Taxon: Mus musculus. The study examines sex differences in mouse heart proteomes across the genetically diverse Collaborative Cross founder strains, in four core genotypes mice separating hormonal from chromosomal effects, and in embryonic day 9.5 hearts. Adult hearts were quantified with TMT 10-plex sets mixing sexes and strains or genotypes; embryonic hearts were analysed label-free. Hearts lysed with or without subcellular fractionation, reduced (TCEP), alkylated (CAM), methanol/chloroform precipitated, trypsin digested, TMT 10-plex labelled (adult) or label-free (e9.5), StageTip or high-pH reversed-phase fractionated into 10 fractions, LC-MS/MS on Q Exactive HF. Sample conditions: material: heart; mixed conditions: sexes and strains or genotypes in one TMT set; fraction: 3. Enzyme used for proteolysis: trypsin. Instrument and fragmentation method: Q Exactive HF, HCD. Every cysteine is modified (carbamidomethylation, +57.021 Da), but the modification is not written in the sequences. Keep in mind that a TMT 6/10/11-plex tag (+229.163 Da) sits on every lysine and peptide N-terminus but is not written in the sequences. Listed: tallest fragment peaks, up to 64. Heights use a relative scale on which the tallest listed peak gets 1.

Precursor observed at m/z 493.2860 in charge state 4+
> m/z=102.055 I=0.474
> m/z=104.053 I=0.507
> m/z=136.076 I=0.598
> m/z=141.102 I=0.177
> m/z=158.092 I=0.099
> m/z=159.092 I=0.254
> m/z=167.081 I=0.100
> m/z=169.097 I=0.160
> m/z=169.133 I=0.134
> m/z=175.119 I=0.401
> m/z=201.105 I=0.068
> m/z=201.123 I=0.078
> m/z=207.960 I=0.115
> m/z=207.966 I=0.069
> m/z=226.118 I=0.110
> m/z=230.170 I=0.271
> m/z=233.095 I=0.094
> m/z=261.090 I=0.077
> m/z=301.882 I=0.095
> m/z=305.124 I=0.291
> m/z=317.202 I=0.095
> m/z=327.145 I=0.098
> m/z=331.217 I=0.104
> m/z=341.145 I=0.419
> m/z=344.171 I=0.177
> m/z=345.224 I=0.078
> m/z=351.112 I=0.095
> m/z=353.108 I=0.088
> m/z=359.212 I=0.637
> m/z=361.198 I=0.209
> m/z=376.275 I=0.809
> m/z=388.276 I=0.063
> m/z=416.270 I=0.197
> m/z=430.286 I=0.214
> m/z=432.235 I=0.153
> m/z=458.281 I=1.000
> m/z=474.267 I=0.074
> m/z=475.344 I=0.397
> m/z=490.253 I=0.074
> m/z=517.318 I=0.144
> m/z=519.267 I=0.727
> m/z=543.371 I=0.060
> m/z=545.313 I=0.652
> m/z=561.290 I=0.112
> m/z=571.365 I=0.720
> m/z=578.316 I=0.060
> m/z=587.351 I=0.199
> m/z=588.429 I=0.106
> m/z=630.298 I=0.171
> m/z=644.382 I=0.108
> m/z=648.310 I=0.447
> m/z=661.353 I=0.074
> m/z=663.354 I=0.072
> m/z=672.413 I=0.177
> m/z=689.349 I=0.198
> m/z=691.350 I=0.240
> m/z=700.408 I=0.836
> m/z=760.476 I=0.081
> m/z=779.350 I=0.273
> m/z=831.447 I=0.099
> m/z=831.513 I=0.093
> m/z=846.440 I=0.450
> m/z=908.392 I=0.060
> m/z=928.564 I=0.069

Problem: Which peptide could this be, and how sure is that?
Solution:
1. SVEVSDPVPAGDLVK - 99%

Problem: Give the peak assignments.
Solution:
102.055,Imm-E
226.118,PAG internal
230.170,tag ion
317.202,b1
341.145,PAGD internal
376.275,y1
388.276,a2
416.270,b2
475.344,y2
517.318,a3
545.313,b3
588.429,y3
644.382,b4
760.476,y5
831.513,y6
846.440,b6
928.564,y7

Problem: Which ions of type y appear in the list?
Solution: y1, y2, y3, y5, y6 and y7.

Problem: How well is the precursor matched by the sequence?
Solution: Error +0.6 ppm vs. calculated m/z 493.2857.